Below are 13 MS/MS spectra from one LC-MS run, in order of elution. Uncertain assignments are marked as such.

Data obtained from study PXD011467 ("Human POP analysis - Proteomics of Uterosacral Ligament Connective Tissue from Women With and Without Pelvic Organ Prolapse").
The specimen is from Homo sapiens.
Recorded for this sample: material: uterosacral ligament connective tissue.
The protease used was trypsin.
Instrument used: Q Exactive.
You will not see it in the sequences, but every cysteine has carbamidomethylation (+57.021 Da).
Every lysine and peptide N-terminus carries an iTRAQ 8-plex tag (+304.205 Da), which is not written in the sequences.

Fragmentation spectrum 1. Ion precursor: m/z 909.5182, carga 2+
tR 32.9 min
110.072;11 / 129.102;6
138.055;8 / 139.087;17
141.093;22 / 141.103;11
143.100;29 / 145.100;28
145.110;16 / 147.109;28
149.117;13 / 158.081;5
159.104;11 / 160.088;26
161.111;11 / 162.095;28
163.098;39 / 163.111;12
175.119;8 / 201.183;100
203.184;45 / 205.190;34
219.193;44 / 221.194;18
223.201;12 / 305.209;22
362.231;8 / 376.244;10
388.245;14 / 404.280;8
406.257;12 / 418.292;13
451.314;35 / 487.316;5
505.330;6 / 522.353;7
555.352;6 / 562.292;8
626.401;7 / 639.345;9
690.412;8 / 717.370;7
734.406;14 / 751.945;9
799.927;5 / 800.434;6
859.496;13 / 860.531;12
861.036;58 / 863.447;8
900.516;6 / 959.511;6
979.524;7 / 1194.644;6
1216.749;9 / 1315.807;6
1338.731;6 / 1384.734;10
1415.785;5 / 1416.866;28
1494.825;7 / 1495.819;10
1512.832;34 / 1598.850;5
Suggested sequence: ASRDEIFATAK with an M+1 precursor 0.85 or something else 0.15
Molecular formula: C66[13C]14H133N21[15N]2O24; Intensity explained: 13%; Backbone bonds with an ion: 6 of 10; Organism: Homo sapiens
Peaks accounted for: y1 451.314; cleaved tag 305.209; b4 734.406; b1 376.244; b9-H2O²⁺ 639.345; b5 863.447; b4-NH3 717.370; y2 522.353; y2-NH3 505.330; precursor-NH3²⁺ 900.516; b6-NH3 959.511; b8 1194.644

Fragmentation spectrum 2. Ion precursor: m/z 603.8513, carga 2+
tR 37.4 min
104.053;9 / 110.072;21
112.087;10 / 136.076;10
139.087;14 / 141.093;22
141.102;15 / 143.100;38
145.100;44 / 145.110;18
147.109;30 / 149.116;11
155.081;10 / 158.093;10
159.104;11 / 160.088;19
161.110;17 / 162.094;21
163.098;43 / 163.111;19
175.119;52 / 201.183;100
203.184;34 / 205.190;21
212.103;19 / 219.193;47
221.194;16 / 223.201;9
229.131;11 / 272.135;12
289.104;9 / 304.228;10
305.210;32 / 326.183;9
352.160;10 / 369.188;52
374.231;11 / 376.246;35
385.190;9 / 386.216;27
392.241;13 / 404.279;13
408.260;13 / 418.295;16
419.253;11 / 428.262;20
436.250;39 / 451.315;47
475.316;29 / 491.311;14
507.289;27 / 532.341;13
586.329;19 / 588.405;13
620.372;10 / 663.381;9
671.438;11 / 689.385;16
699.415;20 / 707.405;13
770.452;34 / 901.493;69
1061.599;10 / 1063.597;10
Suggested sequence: MAISIPNR with an M+1 precursor 0.99
Molecular formula: C45[13C]7H92N15[15N]O14S; Intensity explained: 27%; Backbone bonds with an ion: 6 of 7; Organism: Homo sapiens
Peaks accounted for: y3-NH3 369.188; y1 175.119; b1 436.250; y7 770.452; cleaved tag 305.210; y3 386.216; b2 507.289; y6 699.415; y5 586.329; b4 707.405; a1 408.260; y2-NH3 272.135; b3 620.372; y1-NH3 158.093; immonium R-NH3 112.087; immonium M 104.053

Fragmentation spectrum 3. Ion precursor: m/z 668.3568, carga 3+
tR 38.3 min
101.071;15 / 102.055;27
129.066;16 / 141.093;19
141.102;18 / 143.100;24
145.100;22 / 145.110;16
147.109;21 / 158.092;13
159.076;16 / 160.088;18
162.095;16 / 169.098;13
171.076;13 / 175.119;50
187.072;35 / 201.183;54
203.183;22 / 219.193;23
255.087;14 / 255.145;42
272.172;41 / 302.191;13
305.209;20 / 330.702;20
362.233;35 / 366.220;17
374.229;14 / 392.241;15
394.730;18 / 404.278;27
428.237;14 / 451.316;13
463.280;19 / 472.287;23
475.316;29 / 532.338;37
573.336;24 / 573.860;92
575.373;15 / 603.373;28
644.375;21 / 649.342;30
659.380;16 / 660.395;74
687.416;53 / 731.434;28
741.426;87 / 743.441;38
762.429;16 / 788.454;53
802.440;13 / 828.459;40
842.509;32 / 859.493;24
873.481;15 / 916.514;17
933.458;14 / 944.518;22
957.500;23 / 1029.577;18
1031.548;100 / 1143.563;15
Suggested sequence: GLGAGAGAGEESPATSLPR with an M+1 precursor 0.99
Molecular formula: C77[13C]7H140N25[15N]O30; Intensity explained: 41%; Backbone bonds with an ion: 17 of 18; Organism: Homo sapiens
Peaks accounted for: y7 741.426; b5 660.395; b7 788.454; y1 175.119; y2-NH3 255.145; y2 272.172; y8 828.459; b3 532.338; b1 362.233; b2 475.316; b4 603.373; b6 731.434; immonium E 102.055; y5 573.336; b8 859.493; y9 957.500; y4 472.287; y6 644.375; b9 916.514; y11 1143.563; y1-NH3 158.092

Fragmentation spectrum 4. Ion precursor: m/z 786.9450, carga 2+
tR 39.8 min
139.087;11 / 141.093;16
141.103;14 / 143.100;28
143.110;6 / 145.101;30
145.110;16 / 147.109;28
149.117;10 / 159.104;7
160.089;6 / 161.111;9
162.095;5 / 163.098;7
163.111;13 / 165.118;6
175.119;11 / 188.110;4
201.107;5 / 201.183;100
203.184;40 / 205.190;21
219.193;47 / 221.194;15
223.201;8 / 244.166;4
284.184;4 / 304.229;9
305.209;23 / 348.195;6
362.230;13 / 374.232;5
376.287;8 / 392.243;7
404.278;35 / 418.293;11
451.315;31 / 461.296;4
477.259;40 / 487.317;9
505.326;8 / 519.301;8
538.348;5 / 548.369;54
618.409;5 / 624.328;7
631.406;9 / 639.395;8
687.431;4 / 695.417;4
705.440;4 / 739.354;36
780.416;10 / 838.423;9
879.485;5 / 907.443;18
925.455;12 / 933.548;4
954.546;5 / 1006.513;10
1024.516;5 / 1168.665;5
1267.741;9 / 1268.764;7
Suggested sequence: GDFDVSVPK with an M+1 precursor 0.99
Molecular formula: C57[13C]14H114N16[15N]2O21; Intensity explained: 28%; Backbone bonds with an ion: 8 of 8; Organism: Homo sapiens
Peaks accounted for: y2 548.369; b2 477.259; b4 739.354; y1 451.315; cleaved tag 305.209; b6-H2O 907.443; b1 362.230; b6 925.455; b7-H2O 1006.513; b5 838.423; b3 624.328; b7 1024.516

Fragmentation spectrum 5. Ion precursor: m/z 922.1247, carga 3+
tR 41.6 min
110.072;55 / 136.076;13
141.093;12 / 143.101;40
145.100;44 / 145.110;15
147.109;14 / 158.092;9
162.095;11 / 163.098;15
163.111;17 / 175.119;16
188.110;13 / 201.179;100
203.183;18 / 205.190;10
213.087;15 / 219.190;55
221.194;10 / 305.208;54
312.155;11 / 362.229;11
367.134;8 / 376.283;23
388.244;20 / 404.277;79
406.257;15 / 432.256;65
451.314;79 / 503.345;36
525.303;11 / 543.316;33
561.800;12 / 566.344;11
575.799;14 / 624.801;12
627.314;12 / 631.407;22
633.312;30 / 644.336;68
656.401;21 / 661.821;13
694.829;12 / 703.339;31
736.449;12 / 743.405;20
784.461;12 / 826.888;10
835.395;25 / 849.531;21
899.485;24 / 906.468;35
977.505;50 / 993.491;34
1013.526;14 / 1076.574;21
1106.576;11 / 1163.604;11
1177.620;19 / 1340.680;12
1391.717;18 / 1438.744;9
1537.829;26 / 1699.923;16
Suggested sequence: THIQDNHDGTYTVAYVPDVTGR with an M+1 precursor 0.99
Molecular formula: C113[13C]7H183N34[15N]O40; Intensity explained: 43%; Backbone bonds with an ion: 18 of 21; Organism: Homo sapiens
Peaks accounted for: y6 644.336; y4 432.256; immonium H 110.072; y9 977.505; y8 906.468; b2 543.316; b10-H2O²⁺ 703.339; b8²⁺ 633.312; b12-H2O²⁺ 835.395; b5 899.485; b3 656.401; y10 1076.574; y7 743.405; y11 1177.620; y1 175.119; int. PD 213.087; b1 406.257; b6 1013.526; b7²⁺ 575.799; b9²⁺ 661.821; immonium Y 136.076; y6-NH3 627.314; y12 1340.680; b4 784.461; b8-NH3²⁺ 624.801; int. VPD 312.155; b2-H2O 525.303; y1-NH3 158.092; int. DNH 367.134

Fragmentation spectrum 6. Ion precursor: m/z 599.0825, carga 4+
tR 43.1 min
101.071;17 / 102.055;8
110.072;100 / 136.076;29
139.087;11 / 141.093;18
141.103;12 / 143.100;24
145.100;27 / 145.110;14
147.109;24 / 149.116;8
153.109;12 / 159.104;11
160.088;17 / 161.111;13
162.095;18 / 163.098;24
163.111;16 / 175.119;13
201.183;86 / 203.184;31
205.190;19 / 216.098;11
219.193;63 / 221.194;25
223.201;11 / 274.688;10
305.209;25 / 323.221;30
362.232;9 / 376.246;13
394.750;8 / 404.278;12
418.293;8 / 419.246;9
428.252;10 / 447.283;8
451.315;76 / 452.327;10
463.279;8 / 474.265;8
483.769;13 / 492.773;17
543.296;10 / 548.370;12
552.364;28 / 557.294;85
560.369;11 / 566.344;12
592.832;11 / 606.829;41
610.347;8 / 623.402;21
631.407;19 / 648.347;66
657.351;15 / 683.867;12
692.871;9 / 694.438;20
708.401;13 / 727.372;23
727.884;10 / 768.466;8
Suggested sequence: AALAHSEEVTASQ[+0.9840]VAATK 0.55 or AALAHSEEVTASQVAATK with an M+1 precursor 0.35
Organism: Homo sapiens
Peaks accounted for, taking the likeliest candidate: immonium H 110.072; b8²⁺ 557.294; y1 451.315; b10-H2O²⁺ 648.347; b9²⁺ 606.829; y2 552.364; cleaved tag 305.209; y3 623.402; y4 694.438; b4 631.407; b7²⁺ 492.773; b10²⁺ 657.351; b7-H2O²⁺ 483.769; b1 376.246; b11-H2O²⁺ 683.867; b3 560.369; b6²⁺ 428.252; b11²⁺ 692.871; b6-H2O²⁺ 419.246; immonium E 102.055; b5 768.466; b2 447.283

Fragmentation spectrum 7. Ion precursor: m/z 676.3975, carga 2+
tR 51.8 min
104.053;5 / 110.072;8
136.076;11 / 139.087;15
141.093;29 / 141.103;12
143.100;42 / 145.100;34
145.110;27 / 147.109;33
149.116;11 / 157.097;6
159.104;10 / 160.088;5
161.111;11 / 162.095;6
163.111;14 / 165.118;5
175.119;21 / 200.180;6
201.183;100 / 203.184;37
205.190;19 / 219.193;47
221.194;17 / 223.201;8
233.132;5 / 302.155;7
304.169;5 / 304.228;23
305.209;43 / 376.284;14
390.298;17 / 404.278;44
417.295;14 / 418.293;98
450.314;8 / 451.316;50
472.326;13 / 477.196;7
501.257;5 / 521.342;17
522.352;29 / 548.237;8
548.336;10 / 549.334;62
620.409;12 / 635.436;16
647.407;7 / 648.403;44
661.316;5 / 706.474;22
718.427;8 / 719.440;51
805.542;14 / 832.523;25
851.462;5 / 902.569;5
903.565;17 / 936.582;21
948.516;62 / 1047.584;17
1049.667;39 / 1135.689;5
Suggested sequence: VPSYQ[+0.9840]ALLR 0.50 or something else 0.50
Peaks accounted for: y8 948.516; b1 404.278; y1 175.119; a1 376.284; y4 472.326; immonium Y 136.076; y7 851.462

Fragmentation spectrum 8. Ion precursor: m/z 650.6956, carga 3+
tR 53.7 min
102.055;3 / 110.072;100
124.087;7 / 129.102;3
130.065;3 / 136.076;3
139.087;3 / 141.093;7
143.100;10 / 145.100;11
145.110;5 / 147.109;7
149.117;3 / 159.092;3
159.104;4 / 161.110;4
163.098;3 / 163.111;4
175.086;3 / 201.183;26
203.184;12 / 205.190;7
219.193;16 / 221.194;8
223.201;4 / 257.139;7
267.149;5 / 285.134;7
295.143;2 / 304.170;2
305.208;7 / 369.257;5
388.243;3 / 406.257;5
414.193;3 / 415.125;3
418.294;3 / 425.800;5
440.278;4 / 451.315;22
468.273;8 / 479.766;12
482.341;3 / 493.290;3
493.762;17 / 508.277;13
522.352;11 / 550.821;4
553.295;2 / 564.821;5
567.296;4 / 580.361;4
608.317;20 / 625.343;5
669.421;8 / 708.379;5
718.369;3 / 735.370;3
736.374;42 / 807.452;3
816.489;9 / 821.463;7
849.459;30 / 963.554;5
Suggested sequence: TSDQIHFFFAK with an M+1 precursor 0.99
Molecular formula: C78[13C]14H137N21[15N]2O23; Intensity explained: 56%; Backbone bonds with an ion: 10 of 10
Peaks accounted for: immonium H 110.072; b4 736.374; b5 849.459; y1 451.315; b3 608.317; b6²⁺ 493.762; y2 522.352; y4 816.489; y3 669.421; cleaved tag 305.208; int. HF 285.134; a5 821.463; int. HF-CO 257.139; y5 963.554; b1 406.257; a4 708.379; int. FF-CO 267.149; b7²⁺ 567.296; b2 493.290; b4-H2O 718.369; int. FF 295.143

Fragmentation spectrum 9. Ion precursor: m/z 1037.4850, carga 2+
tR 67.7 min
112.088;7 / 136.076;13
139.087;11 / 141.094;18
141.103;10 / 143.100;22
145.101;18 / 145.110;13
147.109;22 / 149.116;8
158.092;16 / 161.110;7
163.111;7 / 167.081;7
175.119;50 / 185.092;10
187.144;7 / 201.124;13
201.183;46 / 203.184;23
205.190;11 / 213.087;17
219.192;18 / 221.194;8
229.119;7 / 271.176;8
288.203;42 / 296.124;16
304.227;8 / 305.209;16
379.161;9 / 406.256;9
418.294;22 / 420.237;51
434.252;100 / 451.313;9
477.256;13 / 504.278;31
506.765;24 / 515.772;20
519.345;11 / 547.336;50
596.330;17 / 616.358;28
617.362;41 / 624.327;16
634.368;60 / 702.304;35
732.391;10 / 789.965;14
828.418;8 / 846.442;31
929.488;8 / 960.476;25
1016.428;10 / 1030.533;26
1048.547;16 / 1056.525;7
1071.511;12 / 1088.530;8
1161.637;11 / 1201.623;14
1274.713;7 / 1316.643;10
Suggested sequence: DGFFGLDQADYFGCR with an M+2 precursor 0.99
Molecular formula: C86[13C]7H130N23[15N]O28S; Intensity explained: 20%; Backbone bonds with an ion: 7 of 14; Organism: Homo sapiens
Peaks accounted for: b1 420.237; y1 175.119; y5 702.304; a3 596.330; y1-NH3 158.092; b3 624.327; b2 477.256; immonium Y 136.076; y8 1016.428; b5 828.418; immonium R-NH3 112.088; b7 1056.525

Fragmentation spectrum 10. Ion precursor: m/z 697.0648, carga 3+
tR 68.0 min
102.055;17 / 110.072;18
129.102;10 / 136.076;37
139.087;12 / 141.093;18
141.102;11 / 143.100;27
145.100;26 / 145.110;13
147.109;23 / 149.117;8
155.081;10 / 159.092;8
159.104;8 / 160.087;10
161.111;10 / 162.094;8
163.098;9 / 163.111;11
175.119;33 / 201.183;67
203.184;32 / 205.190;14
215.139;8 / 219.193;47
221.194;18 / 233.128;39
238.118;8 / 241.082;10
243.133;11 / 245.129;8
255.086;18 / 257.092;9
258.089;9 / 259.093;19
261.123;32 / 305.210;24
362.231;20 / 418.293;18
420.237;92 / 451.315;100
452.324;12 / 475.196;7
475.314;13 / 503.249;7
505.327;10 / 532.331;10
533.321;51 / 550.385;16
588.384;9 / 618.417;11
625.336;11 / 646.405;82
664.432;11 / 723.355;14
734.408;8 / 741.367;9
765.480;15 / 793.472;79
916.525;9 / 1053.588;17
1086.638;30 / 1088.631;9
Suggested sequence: DILFPYIEENVK with an M+1 precursor 0.98
Molecular formula: C84[13C]14H154N20[15N]2O27; Intensity explained: 42%; Backbone bonds with an ion: 8 of 11; Organism: Homo sapiens
Peaks accounted for: y1 451.315; b1 420.237; b3 646.405; b4 793.472; b2 533.321; immonium Y 136.076; cleaved tag 305.210; b6 1053.588; immonium E 102.055; y2 550.385; a4 765.480; a3 618.417; y3 664.432; a2 505.327; int. PYIE 503.249

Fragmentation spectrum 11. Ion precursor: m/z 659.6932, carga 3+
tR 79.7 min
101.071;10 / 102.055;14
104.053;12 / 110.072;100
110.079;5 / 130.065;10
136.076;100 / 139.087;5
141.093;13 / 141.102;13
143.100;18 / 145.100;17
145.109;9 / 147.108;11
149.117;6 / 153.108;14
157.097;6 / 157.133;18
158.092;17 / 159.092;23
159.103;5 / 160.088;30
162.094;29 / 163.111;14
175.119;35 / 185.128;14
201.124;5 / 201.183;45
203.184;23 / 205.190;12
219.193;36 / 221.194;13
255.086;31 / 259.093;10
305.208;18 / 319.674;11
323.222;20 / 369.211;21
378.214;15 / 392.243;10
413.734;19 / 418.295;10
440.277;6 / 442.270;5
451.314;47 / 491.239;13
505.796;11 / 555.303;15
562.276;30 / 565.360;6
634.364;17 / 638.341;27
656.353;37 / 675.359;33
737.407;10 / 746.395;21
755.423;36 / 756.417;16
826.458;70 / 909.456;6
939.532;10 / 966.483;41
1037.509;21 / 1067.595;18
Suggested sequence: SYTVAIAGYALAQMGR with an M+1 precursor 0.99
Molecular formula: C81[13C]7H142N23[15N]O25S; Intensity explained: 45%; Backbone bonds with an ion: 13 of 15; Organism: Homo sapiens
Peaks accounted for: immonium Y 136.076; b5 826.458; y9 966.483; b3 656.353; b4 755.423; y1 175.119; y6 675.359; y5 562.276; b3-H2O 638.341; y10 1037.509; y7 746.395; int. AI-CO 157.133; b8 1067.595; y1-NH3 158.092; b2 555.303; int. AI 185.128; y4 491.239; immonium M 104.053; b6 939.532; b4-H2O 737.407; b1 392.243; immonium Q 101.071; y8 909.456; int. TV 201.124

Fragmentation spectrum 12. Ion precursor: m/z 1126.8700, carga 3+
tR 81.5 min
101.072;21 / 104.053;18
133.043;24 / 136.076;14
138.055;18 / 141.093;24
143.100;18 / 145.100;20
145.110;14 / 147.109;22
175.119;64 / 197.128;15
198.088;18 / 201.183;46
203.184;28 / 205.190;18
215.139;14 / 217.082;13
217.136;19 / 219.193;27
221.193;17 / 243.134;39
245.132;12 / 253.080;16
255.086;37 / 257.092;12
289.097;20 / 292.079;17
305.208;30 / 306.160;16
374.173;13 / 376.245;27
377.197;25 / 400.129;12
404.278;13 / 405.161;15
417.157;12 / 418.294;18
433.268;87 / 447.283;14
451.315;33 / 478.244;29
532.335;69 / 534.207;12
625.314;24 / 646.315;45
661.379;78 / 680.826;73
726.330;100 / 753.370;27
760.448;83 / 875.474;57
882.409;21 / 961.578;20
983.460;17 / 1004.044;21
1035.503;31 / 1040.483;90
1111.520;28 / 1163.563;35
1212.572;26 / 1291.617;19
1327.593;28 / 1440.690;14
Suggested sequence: QVEVDCQQCMLEILDTAGTEQFTAMR with an M+1 precursor 0.99
Molecular formula: C133[13C]7H229N38[15N]O49S4; Intensity explained: 59%; Backbone bonds with an ion: 21 of 25; Organism: Homo sapiens
Peaks accounted for: y9 1040.483; b1 433.268; b4 760.448; b3 661.379; b2 532.335; y1 175.119; b5 875.474; int. LE 243.134; b7 1163.563; b6 1035.503; y4 478.244; y10 1111.520; y12 1327.593; y6 753.370; y11 1212.572; y3 377.197; immonium C(cam) 133.043; y5 625.314; y7 882.409; immonium Q 101.072; int. CQ 289.097; int. ML-CO 217.136; b8 1291.617; immonium M 104.053; y8 983.460; int. CM 292.079; y2 306.160; int. CML 405.161; y13 1440.690; int. LE-CO 215.139; int. MLE 374.173; int. DT 217.082; int. CMLE 534.207; int. CQQ 417.157; int. ML 245.132

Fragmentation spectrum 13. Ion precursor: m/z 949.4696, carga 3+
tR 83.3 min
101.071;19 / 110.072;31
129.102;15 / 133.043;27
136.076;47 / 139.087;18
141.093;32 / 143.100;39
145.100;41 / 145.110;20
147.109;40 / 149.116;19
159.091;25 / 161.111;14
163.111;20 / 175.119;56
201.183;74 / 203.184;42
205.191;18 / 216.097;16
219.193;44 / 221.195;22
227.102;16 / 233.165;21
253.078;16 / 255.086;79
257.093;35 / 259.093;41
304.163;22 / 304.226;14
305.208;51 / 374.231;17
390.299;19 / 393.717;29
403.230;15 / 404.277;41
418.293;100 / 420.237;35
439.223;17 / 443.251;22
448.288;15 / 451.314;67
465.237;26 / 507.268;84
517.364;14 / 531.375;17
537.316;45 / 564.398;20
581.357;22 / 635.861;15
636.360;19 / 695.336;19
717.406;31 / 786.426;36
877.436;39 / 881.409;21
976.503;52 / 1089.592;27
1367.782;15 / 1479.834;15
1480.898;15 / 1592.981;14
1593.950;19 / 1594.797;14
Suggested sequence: SDPLCVLFLN[+0.9840]TSGQQWYEVER 0.45 or SDPLCVLFLNTSGQQWYEVER with an M+1 precursor 0.25 or SDPLCVLFLNTSGQQ[+0.9840]WYEVER 0.10 or SDPLCVLFLNTSGQ[+0.9840]QWYEVER 0.10
Organism: Homo sapiens
Peaks accounted for, taking the likeliest candidate: b2 507.268; y1 175.119; b6 976.503; immonium Y 136.076; b5 877.436; b4 717.406; immonium C(cam) 133.043; b7 1089.592; immonium W 159.091; y2 304.163; y6 881.409; immonium Q 101.071; y5 695.336; y3 403.230